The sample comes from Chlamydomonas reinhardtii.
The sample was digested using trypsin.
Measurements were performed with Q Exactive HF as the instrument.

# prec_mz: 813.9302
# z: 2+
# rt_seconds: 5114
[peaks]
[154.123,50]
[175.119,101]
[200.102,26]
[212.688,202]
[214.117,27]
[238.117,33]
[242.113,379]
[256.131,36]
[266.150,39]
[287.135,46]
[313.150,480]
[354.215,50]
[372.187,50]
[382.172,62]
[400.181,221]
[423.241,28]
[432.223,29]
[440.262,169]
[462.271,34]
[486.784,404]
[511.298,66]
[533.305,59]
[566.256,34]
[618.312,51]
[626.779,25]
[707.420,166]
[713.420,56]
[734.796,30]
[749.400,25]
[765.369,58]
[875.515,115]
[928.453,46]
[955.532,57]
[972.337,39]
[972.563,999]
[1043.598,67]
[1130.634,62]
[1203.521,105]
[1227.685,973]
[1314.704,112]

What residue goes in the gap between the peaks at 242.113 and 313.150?
The interval measures 71.037 and matches alanine (A), residue mass 71.037.

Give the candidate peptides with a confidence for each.
(+42.01)-AQASPSAPPAPVAPPAR
How sure: 0.99
Runners-up: -

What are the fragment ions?
y10 972.56
y13 1227.69
b3 313.15
y10^2+ 486.78
b2 242.11
b4 400.18
y4 440.26
y7 707.42
y9 875.52
y14 1314.70
y1 175.12
y11 1043.60
y5 511.30
y12 1130.63
b4-H2O 382.17
PPAPVA internal 533.31
y10-NH3 955.53
a4 372.19
QAS internal 287.14
APP internal 266.15
ASP internal 256.13
b6-H2O 566.26
PPAPV internal 462.27
ASP-H2O internal 238.12
a2 214.12
QA internal 200.10

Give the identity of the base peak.
Identity of m/z 972.563: y10 - the last 10 residues (PPAPVAPPAR), charge 1+.